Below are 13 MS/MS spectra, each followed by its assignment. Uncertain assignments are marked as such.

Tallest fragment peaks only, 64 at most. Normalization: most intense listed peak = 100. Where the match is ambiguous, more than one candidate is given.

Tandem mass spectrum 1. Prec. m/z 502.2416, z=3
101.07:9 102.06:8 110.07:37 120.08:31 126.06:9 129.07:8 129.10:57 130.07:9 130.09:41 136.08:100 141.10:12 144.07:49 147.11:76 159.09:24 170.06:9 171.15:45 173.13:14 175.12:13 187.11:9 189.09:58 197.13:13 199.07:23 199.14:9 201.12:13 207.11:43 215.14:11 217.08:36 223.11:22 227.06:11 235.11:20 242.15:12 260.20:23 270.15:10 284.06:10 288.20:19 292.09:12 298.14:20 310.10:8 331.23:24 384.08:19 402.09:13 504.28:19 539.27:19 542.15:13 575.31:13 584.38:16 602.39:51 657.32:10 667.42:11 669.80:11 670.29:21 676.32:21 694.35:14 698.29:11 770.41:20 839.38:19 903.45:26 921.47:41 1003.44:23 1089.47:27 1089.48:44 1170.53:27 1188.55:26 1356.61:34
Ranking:
- DTVVSYYHFMNK as its M+1 isotope | 0.90
Mods: none | Molecular formula: C69H98N16O20S | Bond coverage: 7 of 11 | Taxon: Danio rerio | Neutral mass: 1503.703 Da (M+1 peak)
Annotation: imm(H) (110.07), imm(F) (120.08), y1-H2O (129.10), y1-NH3 (130.09), imm(Y) (136.08), y1 (147.11), a2 (189.09), b2-H2O (199.07), b2 (217.08), b3-H2O (298.14), y4 (539.27), b11-H2O 2+ (670.29), y5 (676.32), y6 (839.38), y8 (1089.48), y9-H2O (1170.53), y9 (1188.55)

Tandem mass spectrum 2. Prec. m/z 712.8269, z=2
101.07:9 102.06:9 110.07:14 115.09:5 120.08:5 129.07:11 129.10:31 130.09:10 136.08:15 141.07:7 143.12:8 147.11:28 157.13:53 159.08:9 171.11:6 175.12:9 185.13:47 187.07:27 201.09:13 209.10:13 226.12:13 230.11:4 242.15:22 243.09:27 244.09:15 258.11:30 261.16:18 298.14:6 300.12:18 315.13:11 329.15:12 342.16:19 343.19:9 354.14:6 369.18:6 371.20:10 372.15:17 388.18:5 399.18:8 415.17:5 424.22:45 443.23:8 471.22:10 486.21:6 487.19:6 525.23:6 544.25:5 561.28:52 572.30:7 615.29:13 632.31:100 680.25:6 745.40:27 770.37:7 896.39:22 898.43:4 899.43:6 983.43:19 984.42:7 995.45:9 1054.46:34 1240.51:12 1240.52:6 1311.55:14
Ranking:
- IAGEASC(+47.98)LAHYNK | 0.90
Mods: trioxidation on C7 | Molecular formula: C59H93N17O22S | Bond coverage: 12 of 12 | Taxon: Danio rerio | Neutral mass: 1423.639 Da
Annotation: int(AG-CO) (101.07), imm(E) (102.06), imm(H) (110.07), int(AG) (129.07), y1-H2O (129.10), y1-NH3 (130.09), imm(Y) (136.08), int(AS-H2O) (141.07), y1 (147.11), a2 (157.13), int(AS) (159.08), b2 (185.13), int(GE) (187.07), int(EA) (201.09), int(AH) (209.10), b3 (242.15), int(AGE) (258.11), y2 (261.16), int(AGEA) (329.15), a4 (343.19), b4 (371.20), int(HYN) (415.17), y3 (424.22), int(AHYN) (486.21), y4-NH3 (544.25), y4 (561.28), y5-NH3 (615.29), y5 (632.31), b7 (680.25), y6 (745.40), y7 (896.39), y8 (983.43), y9 (1054.46), y11 (1240.52), y12 (1311.55)

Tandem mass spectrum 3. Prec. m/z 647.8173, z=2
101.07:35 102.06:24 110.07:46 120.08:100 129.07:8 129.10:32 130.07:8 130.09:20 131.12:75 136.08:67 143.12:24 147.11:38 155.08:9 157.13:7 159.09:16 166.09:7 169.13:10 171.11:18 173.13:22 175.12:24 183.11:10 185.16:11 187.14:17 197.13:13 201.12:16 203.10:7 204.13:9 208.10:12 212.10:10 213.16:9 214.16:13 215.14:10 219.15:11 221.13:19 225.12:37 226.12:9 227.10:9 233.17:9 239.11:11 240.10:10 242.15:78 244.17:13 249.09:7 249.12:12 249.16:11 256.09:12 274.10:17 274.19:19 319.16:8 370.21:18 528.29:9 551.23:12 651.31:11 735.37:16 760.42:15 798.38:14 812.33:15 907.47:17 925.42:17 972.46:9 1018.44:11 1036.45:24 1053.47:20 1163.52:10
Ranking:
- LQQLFNHTM(+15.99)F | 0.90
- LQQLFNH(+15.99)TMF | 0.10
The site of the modification is ambiguous.
Mods: oxidation on M9 | Molecular formula: C59H87N15O16S | Bond coverage: 4 of 9 | Neutral mass: 1293.620 Da
Annotation for the first candidate: imm(Q) (101.07), imm(H) (110.07), imm(F) (120.08), y1 (166.09), a2 (214.16), b2-NH3 (225.12), b2 (242.15), y2-CH4SO (249.12), b3 (370.21), y4 (551.23), y7 (925.42), y8-NH3 (1036.45), y9-H2O (1163.52)

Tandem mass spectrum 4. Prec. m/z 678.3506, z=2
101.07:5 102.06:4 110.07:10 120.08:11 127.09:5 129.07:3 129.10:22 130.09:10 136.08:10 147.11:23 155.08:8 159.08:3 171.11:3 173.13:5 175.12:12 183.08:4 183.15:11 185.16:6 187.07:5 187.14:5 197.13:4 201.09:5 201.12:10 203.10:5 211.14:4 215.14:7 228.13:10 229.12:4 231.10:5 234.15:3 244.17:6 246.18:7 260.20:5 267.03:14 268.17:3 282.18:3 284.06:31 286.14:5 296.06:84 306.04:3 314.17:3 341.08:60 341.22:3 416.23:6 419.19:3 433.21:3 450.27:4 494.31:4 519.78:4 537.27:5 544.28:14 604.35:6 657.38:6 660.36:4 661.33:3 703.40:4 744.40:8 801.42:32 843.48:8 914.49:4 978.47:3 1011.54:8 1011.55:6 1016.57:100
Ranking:
- GETGPIGSIGAP(+15.99)GAR | 0.40
- another sequence or form | 0.60
Neutral mass: 1354.687 Da
Annotation: imm(E) (102.06), a2 (159.08), y1 (175.12), b2 (187.07), y4 (416.23), b6-H2O (537.27), y6 (544.28), y7 (657.38), y8 (744.40), y9 (801.42), y10 (914.49), y11 (1011.55)

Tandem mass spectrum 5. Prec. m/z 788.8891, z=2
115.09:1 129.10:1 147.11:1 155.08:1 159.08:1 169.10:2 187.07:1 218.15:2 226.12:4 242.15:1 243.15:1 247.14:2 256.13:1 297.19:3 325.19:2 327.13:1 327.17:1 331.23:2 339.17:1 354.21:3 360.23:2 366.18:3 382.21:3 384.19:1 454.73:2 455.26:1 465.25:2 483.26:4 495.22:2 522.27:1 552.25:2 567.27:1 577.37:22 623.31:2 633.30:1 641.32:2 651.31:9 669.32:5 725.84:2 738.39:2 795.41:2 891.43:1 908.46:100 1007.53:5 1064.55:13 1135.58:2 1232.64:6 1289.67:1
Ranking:
- GETGPAGVP(+15.99)GPAGPSGPR | 0.90
Mods: oxidation on P9 | Molecular formula: C66H105N21O24 | Bond coverage: 9 of 17 | Taxon: Danio rerio | Neutral mass: 1575.764 Da
Annotation: int(GP) (155.08), a2 (159.08), int(PA) (169.10), b2 (187.07), int(GPA) (226.12), int(TGP) (256.13), int(PAGV) (325.19), b4-H2O (327.13), int(TGPA) (327.17), int(P(+15.99)GPA) (339.17), y10 2+ (454.73), b6-H2O (495.22), b7-H2O (552.25), a8 (641.32), b8-H2O (651.31), b8 (669.32), y8 (738.39), y9 (795.41), y10-NH3 (891.43), y10 (908.46), y11 (1007.53), y12 (1064.55), y13 (1135.58), y14 (1232.64), y15 (1289.67)

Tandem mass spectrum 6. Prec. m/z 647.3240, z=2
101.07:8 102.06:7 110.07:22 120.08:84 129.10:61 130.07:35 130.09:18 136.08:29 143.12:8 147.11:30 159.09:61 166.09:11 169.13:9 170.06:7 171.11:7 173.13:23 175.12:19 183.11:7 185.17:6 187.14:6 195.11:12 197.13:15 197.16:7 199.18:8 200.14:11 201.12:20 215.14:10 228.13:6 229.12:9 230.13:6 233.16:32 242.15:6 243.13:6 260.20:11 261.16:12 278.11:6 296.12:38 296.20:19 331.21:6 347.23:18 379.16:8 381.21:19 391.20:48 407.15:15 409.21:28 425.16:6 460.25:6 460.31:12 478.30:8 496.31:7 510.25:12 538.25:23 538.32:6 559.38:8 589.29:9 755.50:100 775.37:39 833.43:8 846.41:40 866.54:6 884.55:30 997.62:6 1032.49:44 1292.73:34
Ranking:
- LFWAWEEGVR as its M+1 isotope | 0.99
Mods: none | Molecular formula: C63H85N15O15 | Bond coverage: 7 of 9 | Taxon: Danio rerio | Neutral mass: 1292.633 Da (M+1 peak)
Annotation: imm(E) (102.06), imm(F) (120.08), imm(W) (159.09), y1 (175.12), a2 (233.16), b2 (261.16), y3 (331.21), y4 (460.25), y5 (589.29), y6 (775.37), y7 (846.41), y8 (1032.49)

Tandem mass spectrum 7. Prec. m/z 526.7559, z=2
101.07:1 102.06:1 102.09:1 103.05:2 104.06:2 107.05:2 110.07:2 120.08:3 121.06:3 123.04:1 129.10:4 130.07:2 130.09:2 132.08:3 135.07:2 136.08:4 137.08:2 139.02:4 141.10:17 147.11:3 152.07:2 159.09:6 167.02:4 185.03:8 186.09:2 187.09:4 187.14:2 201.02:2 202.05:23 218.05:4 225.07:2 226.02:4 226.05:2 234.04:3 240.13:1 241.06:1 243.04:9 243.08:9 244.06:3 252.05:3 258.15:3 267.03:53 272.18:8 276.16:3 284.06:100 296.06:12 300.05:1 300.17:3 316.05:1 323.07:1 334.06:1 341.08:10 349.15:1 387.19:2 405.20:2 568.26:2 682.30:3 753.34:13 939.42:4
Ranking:
- LWANYEEK | 0.98
Mods: none | Molecular formula: C49H69N11O15 | Bond coverage: 7 of 7 | Taxon: Danio rerio | Neutral mass: 1051.497 Da
Annotation: imm(E) (102.06), y1-H2O (129.10), y1-NH3 (130.09), imm(Y) (136.08), y1 (147.11), imm(W) (159.09), y2-H2O (258.15), a2 (272.18), y2 (276.16), b2 (300.17), y3-H2O (387.19), y3 (405.20), y4 (568.26), y5 (682.30), y6 (753.34), y7 (939.42)

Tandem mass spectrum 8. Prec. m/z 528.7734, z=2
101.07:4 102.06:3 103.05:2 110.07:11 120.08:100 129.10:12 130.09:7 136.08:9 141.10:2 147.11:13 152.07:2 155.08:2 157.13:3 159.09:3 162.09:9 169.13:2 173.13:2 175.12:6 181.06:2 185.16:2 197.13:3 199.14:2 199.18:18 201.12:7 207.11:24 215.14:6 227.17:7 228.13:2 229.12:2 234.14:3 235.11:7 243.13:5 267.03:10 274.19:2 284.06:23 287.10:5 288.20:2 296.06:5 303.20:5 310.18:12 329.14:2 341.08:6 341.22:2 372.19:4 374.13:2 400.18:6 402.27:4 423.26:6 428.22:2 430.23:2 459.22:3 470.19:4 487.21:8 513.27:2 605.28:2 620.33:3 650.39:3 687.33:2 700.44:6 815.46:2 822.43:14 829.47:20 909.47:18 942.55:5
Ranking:
- FSGDNIIYK | 0.99
Mods: none | Molecular formula: C49H73N11O15 | Bond coverage: 6 of 8 | Taxon: Danio rerio | Neutral mass: 1055.532 Da
Annotation: imm(F) (120.08), y1-H2O (129.10), y1-NH3 (130.09), imm(Y) (136.08), y1 (147.11), int(II-CO) (199.18), a2 (207.11), int(II) (227.17), int(NI) (228.13), b2 (235.11), int(GDN) (287.10), y2 (310.18), int(NII) (341.22), int(SGDN) (374.13), int(GDNI) (400.18), y3 (423.26), y5 (650.39), y7 (822.43), y8 (909.47)

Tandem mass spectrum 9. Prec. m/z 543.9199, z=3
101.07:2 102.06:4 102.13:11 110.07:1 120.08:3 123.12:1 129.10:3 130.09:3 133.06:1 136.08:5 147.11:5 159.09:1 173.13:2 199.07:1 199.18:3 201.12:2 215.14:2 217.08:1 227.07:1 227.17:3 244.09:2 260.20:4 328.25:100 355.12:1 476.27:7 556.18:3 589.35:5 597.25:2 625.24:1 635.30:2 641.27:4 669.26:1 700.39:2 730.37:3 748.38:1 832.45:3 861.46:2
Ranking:
- M(+15.99)C(+47.98)RTLEDQLSEIK | 0.85
- another sequence or form | 0.15
Mods: oxidation on M1 and trioxidation on C2 | Molecular formula: C64H112N18O27S2 | Bond coverage: 7 of 12 | Neutral mass: 1628.738 Da
Annotation: imm(Q) (101.07), imm(E) (102.06), y1-H2O (129.10), y1-NH3 (130.09), y1 (147.11), y2 (260.20), y4 (476.27), b4 (556.18), y5 (589.35), a5 (641.27), b5 (669.26), y6-NH3 (700.39), y7 (832.45)

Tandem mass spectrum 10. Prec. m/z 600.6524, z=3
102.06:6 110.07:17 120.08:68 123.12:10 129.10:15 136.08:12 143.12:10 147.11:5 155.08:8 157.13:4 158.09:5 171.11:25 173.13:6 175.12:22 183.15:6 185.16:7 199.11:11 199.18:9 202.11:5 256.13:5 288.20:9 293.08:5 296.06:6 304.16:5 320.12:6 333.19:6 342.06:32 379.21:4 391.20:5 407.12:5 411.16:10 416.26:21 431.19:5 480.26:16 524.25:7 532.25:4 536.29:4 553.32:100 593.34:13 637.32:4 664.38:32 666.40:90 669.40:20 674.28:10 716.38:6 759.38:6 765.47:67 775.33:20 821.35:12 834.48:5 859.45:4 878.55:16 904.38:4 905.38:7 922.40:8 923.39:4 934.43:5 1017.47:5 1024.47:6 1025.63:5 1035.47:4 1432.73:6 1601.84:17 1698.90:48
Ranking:
- TPGLM(+31.99)ENFLVIHQLR | 0.90
Mods: dioxidation on M5 | Molecular formula: C80H130N22O23S | Bond coverage: 12 of 14 | Neutral mass: 1798.935 Da
Annotation: imm(E) (102.06), imm(H) (110.07), imm(F) (120.08), int(PG) (155.08), y1-NH3 (158.09), a2 (171.11), y1 (175.12), b2 (199.11), b3 (256.13), y2 (288.20), int(M(+31.99)E) (293.08), int(IHQ) (379.21), int(M(+31.99)EN) (407.12), y3 (416.26), int(PGLM(+31.99)) (431.19), y4-NH3 (536.29), y4 (553.32), y5 (666.40), int(PGLM(+31.99)EN) (674.28), y11 2+ (716.38), y6 (765.47), b7 (775.33), y7 (878.55), b8-H2O (904.38), b8-NH3 (905.38), b8 (922.40), b9-H2O (1017.47), y8 (1025.63), b9 (1035.47), y13 (1601.84), y14 (1698.90)

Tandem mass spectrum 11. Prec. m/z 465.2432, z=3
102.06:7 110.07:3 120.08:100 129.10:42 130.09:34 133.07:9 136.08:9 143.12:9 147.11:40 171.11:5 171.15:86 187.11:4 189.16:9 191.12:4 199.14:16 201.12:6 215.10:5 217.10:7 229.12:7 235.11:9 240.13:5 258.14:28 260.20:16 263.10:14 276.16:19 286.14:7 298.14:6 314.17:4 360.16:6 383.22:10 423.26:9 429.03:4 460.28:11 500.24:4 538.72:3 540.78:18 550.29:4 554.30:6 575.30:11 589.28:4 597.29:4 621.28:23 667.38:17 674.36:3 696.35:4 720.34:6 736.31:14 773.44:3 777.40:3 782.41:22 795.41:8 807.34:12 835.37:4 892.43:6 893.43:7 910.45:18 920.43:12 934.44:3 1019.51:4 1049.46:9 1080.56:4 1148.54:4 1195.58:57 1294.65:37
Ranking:
- VVDGLDVVDAIEK and a sodium ion in place of a proton (+21.982 Da), position not fixed by the fragments | 0.90
Taxon: Danio rerio | Neutral mass: 1392.708 Da
Annotation: imm(E) (102.06), y1-H2O (129.10), y1-NH3 (130.09), int(GL-CO) (143.12), y1 (147.11), int(GL) (171.11), a2 (171.15), int(VD-CO) (187.11), b2 (199.14), int(VD) (215.10), y2-H2O (258.14), y2 (276.16), int(DGL) (286.14), b3 (314.17), y4 (460.28), y10 2+ (540.78), y5 (575.30), y11-H2O 2+ (589.28), b6 (621.28), b7 (720.34), y7 (773.44), y8-H2O (892.43), y8-NH3 (893.43), y8 (910.45), b9 (934.44), y10 (1080.56), y11 (1195.58), y12 (1294.65)

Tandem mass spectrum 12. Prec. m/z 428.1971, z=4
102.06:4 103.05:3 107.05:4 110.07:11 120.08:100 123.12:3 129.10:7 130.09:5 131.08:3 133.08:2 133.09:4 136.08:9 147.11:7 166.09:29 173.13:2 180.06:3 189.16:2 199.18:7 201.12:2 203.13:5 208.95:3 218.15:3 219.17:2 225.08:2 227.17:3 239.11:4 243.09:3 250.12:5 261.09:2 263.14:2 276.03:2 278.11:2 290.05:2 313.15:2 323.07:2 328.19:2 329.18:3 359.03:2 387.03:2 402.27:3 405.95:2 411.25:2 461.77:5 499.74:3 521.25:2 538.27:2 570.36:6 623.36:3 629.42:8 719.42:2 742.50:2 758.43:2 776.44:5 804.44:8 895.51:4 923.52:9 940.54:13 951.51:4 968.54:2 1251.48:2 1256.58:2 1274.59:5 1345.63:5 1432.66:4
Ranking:
- NYSAFETVVSDLQAK + a calcium ion in place of two protons (+37.947 Da) (site open) | 0.75
- another sequence or form | 0.25
Neutral mass: 1708.759 Da
Annotation: imm(E) (102.06), imm(F) (120.08), y1-H2O (129.10), y1-NH3 (130.09), imm(Y) (136.08), y1 (147.11), y2-NH3 (201.12), y2 (218.15), a2 (250.12), b2-NH3 (261.09), b2 (278.11), y3-NH3 (329.18), y9 2+ (499.74), b11 (1251.48), y11-H2O (1256.58), y11 (1274.59), y12 (1345.63), y13 (1432.66)

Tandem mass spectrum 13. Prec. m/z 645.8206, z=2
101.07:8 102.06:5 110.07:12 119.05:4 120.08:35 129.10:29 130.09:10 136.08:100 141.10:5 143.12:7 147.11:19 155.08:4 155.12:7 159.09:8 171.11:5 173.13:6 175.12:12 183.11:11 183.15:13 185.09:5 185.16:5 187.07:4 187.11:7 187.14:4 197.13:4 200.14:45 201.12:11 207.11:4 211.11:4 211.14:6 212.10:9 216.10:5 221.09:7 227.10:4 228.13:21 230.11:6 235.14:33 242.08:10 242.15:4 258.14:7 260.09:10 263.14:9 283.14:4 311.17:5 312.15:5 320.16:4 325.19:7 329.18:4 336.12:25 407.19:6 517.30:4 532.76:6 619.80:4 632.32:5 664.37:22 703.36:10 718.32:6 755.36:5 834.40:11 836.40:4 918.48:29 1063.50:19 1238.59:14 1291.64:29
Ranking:
- NLTQMADELQK | 0.99
Mods: none | Molecular formula: C53H91N15O20S | Bond coverage: 7 of 10 | Taxon: Danio rerio | Neutral mass: 1289.627 Da
Annotation: imm(Q) (101.07), imm(E) (102.06), y1-H2O (129.10), y1-NH3 (130.09), y1 (147.11), a2 (200.14), b2-NH3 (211.11), b2 (228.13), y2-NH3 (258.14), b3-H2O (311.17), b3-NH3 (312.15), b3 (329.18), y4 (517.30), y5 (632.32), y6 (703.36), y7 (834.40), y9 (1063.50)

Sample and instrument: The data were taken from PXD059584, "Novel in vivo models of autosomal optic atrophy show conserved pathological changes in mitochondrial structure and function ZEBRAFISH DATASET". The sample was prepared from Danio rerio. The study tests how loss of Opa1, the gene behind autosomal optic atrophy, affects mitochondrial proteins in vivo, using zebrafish opa1 crispant larvae. Heads of opa1 crispant and buffer-injected control larvae at about 123 hours post fertilisation were compared by label-free proteomics. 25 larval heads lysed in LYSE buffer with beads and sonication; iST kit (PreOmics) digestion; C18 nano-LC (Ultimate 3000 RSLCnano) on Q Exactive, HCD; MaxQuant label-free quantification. enzyme=trypsin. Spectrometer: Q Exactive. Fragment m/z values are singly charged equivalents where a charge could be assigned, and as recorded otherwise.